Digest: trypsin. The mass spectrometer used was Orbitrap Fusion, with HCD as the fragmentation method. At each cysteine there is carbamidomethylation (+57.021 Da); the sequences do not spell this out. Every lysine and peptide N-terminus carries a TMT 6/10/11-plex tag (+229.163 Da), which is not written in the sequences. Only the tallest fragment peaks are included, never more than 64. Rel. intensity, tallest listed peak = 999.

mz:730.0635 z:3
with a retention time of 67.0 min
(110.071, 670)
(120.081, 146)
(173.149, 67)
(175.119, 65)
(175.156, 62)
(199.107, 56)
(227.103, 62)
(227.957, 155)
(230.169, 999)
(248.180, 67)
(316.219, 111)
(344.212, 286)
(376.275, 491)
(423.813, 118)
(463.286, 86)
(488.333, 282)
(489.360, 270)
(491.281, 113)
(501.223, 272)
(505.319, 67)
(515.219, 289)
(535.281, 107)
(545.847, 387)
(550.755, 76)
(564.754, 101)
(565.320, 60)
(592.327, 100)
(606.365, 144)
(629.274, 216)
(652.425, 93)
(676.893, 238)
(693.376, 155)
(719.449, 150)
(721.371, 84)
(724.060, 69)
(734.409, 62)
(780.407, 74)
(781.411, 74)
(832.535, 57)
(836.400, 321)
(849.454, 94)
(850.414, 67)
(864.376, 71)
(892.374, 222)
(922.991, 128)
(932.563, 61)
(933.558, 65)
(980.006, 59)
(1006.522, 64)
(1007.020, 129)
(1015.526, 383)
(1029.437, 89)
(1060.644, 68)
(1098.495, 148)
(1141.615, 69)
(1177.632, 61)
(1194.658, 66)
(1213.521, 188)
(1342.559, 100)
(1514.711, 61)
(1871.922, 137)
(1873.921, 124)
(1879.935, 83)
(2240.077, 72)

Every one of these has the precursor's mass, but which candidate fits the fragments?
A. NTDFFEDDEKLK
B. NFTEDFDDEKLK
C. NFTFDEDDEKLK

Final answer: B, NFTEDFDDEKLK.

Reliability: 99%
Peak identities: immonium F 120.08, cleaved tag 230.17, a1 316.22, b1 344.21, y1 376.28, y3^2 423.81, a2 463.29, y4^2 488.33, y2 489.36, b2 491.28, y5^2 545.85, b3 592.33, y7^2 676.89, a4 693.38, b4 721.37, p-18^3 724.06, y8^2 734.41, b5 836.40, y10^2 849.45, b10^2 850.41, y11^2 922.99, b7 1098.50, b8 1213.52, b9 1342.56